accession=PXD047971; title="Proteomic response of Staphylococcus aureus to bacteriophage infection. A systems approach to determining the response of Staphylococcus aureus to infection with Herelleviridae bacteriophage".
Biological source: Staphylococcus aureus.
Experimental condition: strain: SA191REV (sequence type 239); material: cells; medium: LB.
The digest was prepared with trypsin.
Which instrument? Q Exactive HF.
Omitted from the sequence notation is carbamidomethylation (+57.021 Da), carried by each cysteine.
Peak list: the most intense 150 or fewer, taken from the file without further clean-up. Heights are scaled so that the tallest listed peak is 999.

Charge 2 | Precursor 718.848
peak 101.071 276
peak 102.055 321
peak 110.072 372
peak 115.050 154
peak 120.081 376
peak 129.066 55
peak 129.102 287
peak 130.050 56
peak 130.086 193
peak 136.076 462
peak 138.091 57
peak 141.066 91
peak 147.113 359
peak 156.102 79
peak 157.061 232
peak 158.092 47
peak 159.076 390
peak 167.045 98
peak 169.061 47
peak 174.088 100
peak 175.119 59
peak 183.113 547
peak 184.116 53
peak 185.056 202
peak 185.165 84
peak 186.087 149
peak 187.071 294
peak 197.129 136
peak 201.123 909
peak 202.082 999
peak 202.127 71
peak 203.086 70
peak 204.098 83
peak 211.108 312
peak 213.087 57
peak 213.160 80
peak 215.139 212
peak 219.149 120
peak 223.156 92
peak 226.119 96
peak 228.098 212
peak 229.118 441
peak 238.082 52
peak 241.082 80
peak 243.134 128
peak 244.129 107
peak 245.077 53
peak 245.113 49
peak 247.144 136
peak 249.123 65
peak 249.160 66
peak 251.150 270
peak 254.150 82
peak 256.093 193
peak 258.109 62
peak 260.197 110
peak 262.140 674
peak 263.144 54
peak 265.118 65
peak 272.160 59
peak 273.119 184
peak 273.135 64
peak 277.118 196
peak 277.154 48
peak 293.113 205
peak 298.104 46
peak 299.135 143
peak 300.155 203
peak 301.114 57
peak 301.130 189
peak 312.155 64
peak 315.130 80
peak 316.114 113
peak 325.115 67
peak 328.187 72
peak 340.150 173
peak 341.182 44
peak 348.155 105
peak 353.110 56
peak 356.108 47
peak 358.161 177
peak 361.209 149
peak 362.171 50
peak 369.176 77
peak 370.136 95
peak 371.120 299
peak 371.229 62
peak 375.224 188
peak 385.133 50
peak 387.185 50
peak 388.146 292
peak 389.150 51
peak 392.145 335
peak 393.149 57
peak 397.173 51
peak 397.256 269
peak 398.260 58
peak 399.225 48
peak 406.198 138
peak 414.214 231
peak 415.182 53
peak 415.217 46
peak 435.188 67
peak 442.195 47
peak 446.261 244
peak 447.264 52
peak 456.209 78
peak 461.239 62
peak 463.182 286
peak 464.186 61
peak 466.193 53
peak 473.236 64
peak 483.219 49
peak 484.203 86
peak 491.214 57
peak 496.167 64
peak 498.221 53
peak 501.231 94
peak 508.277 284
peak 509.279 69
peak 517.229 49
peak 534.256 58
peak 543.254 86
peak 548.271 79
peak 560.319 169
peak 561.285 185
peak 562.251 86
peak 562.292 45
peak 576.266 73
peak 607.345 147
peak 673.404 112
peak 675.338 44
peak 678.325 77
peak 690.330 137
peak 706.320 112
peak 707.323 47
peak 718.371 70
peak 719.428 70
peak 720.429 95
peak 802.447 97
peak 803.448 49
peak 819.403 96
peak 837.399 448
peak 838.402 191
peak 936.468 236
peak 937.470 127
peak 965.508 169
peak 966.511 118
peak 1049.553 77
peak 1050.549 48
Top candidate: SNADLVFEDAIDK, very strong
Modifications: none
Elemental formula: C62H97N15O24
Intensity explained: 40%
Source protein: Oligopeptidase F (SAV1000, A0A0H3JQU5)
Organism: Staphylococcus aureus
Measured neutral mass: 1435.681 Da
Specificity: one end was not made by the enzyme
Residues whose order the peaks leave open: none
Assigned peaks: y1 (147.11); y2 (262.14); y3 (375.22); y4 (446.26); y5 (561.29); y6 (690.33); y7 (837.40); y8 (936.47); y9 (1049.55); y12++ (675.34); b2 (202.08); b3 (273.12); b4 (388.15); b5 (501.23); y1-H2O (129.10); y1-NH3 (130.09); y2-H2O (244.13); y2-NH3 (245.11); b2-NH3 (185.06); b3-NH3 (256.09); b4-H2O (370.14); b4-NH3 (371.12); b5-H2O (483.22); b5-NH3 (484.20); a2 (174.09); a5 (473.24); int EDA-H2O (298.10); int ADL (300.16); int NAD (301.11); int EDA (316.11); int DLV (328.19); int FED (392.15); int ADLV (399.23); int DAID (415.18); int FEDA (463.18); int VFED (491.21); immonium E (102.06); immonium F (120.08); b2 isotope (203.09); y2 isotope (263.14); b4 isotope (389.15); int FED isotope (393.15); y4 isotope (447.26); int FEDA isotope (464.19); y5 isotope (562.29); y7 isotope (838.40); y8 isotope (937.47); y9 isotope (1050.55)